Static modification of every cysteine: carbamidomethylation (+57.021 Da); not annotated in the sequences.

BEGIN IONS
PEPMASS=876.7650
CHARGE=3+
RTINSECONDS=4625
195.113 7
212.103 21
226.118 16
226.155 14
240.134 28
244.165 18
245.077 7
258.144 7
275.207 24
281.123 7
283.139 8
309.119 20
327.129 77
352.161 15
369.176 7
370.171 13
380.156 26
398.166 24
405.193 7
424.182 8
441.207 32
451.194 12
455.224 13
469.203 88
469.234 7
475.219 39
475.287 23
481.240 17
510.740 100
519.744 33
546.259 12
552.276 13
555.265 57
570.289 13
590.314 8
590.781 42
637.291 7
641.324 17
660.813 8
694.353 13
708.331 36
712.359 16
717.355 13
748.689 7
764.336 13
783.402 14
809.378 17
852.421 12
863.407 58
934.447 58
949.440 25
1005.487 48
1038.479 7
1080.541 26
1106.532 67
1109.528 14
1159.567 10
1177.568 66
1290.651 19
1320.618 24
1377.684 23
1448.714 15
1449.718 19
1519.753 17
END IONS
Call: PGGDAAPAATGTAAAASLATAAGSEDAEKK, 0.99
Elemental formula: C108H178N32O44
Matched intensity: 63%
Cleavages seen: 20 of 29
Observed mass: 2627.273 Da
Order not shown by the fragments: P1-G3, P7-A8, G11-A13, G23-E25, A27-E28
Annotated peaks: b6 at 469.203, b4 at 327.129, y11 at 1106.532, y12 at 1177.568, y9 at 934.447, y8 at 863.407, y10 at 1005.487, b9 at 708.331, a6 at 441.207, internal AAP at 240.134, b5-H2O at 380.156, y24^2 at 1080.541, b12-H2O at 949.440, b5 at 398.166, y2 at 275.207, b17-H2O at 1320.618, y14 at 1377.684, y4 at 475.287, b3 at 212.103, b4-H2O at 309.119, y15 M+1 at 1449.718, y13 at 1290.651, b10 at 809.378, y16 at 1519.753, y15 at 1448.714, b14 at 1109.528, a5 at 370.171, b6-H2O at 451.194, y12-H2O at 1159.567, y5 at 590.314, internal EK at 258.144, internal ED at 245.077, b13 at 1038.479, b8 at 637.291

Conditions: Sample: Homo sapiens. Sample details: strain: HepG2; material: cells; method: Q Exactive LC-MS/MS. Fragmentation type: HCD.